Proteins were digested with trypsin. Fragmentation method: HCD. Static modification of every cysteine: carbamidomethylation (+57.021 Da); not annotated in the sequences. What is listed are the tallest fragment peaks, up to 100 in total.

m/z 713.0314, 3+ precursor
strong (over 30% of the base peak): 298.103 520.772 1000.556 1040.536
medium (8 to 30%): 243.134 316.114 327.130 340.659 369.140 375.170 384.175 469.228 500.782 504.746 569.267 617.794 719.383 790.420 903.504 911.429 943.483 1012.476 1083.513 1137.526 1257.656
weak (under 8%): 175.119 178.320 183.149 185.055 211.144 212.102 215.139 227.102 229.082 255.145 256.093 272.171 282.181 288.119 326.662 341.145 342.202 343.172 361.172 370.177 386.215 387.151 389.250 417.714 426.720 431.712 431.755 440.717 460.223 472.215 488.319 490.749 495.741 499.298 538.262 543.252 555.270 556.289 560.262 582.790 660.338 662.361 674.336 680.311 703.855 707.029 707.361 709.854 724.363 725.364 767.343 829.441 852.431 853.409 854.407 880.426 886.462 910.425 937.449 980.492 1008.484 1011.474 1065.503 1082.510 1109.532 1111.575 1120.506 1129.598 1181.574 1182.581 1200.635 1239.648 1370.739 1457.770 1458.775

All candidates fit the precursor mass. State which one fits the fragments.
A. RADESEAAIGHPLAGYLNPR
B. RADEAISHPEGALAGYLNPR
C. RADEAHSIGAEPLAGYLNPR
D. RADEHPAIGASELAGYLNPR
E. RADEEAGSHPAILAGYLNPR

RADEAHSIGAEPLAGYLNPR, choice C. The counts of b and y ions that match are 17 for A, 17 for B, 33 for C, 13 for D and 13 for E.

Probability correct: 99%
Peak labels:
175.119: y1
272.171: y2
386.215: y3
499.298: y4
662.361: y5
719.383: y6
790.420: y7
903.504: y8
1000.556: y9
500.782: y9++
1129.598: y10
1200.635: y11
1257.656: y12
1370.739: y13
1457.770: y14
343.172: b3
472.215: b4
543.252: b5
680.311: b6
340.659: b6++
767.343: b7
384.175: b7++
880.426: b8
440.717: b8++
937.449: b9
469.228: b9++
1008.484: b10
504.746: b10++
1137.526: b11
569.267: b11++
617.794: b12++
674.336: b13++
709.854: b14++
255.145: y2-NH3
1239.648: y12-H2O
375.170: b7-H2O++
431.712: b8-H2O++
460.223: b9-H2O++
495.741: b10-H2O++
1120.506: b11-NH3
560.262: b11-H2O++
852.431: a8
980.492: a10
1109.532: a11
707.029: prec-H2O+++
707.361: prec-NH3+++
183.149: PL-CO internal
211.144: PL internal
212.102: NP internal
227.102: EP internal
282.181: PLA internal
298.103: ADE-H2O internal
316.114: ADE internal
387.151: ADEA internal
1458.775: y14 iso1